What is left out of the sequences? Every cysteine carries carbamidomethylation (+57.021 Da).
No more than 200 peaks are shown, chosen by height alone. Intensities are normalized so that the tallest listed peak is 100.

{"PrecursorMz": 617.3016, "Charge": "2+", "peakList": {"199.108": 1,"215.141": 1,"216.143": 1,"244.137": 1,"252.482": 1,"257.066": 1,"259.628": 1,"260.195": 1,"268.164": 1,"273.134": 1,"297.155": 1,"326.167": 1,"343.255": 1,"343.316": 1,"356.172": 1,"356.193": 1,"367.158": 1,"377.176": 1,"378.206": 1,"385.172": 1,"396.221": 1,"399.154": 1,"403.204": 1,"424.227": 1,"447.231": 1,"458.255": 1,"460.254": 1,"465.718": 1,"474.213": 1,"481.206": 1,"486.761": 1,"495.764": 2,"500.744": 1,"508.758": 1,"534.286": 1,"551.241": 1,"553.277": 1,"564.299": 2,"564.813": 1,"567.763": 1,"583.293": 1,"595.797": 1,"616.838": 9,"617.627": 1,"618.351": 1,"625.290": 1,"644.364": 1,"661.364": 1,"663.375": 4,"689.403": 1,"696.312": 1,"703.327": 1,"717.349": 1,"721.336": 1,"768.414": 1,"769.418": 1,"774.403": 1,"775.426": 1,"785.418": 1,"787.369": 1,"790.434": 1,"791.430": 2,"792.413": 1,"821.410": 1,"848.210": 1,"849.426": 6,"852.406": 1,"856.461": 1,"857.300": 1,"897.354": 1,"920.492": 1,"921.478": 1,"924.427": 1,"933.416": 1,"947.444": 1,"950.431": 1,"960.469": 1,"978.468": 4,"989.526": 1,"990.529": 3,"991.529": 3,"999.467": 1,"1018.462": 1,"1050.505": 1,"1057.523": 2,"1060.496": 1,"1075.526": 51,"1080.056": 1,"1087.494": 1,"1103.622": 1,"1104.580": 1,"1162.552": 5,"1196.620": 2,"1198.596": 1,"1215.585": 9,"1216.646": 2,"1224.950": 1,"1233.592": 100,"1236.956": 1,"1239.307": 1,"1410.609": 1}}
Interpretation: ASPEGMK[hydroxyisobutyryl]YHK (confidence 85%)
Modified residues: hydroxyisobutyrylation on K7; Chemical formula: C54H84N14O17S; Precursor mass error: +2.2 ppm; Bond coverage: 8 of 9; Observed mass: 1232.589 Da
Marked peaks: b4-H2O at 367.158, b4 at 385.172, y3 at 447.231, y4 at 661.364, b7 at 787.369, y6 at 849.426, b8 at 950.431, y7 at 978.468, y8 at 1075.526, b9 at 1087.494, y9 at 1162.552, p at 1233.592

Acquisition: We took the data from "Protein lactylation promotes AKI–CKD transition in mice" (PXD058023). The sample material stems from Mus musculus. The sample: material: kidney. Digest: trypsin. Source instrument: timsTOF Pro. Multiply charged fragments may be listed at their singly charged m/z, since the data were charge-deconvoluted.